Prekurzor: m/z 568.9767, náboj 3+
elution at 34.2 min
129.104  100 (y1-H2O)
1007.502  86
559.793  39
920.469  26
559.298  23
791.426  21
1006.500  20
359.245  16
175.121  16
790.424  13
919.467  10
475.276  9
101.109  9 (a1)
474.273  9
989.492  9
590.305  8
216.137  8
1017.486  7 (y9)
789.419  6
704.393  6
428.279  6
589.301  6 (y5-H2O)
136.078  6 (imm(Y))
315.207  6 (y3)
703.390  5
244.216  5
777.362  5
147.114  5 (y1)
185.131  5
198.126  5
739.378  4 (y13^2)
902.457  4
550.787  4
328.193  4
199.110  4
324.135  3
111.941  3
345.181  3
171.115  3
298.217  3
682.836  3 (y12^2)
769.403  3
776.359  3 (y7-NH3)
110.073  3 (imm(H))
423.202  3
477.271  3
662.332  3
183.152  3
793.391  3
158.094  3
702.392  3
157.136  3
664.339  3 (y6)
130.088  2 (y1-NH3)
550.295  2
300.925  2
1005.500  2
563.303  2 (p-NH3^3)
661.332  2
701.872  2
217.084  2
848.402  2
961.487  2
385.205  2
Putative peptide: KVIAIYSHEGYEPAK
Match probability: 0.90
Precursor mass error: +11.7 ppm

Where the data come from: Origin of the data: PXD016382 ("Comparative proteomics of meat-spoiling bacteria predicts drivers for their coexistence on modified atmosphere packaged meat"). Conditions of this sample: material: bacterial cells; medium: meat simulation medium; time: exponential growth phase. The sample was digested using trypsin. Mass spectrometer: Q Exactive HF-X. Fragmentation method: HCD.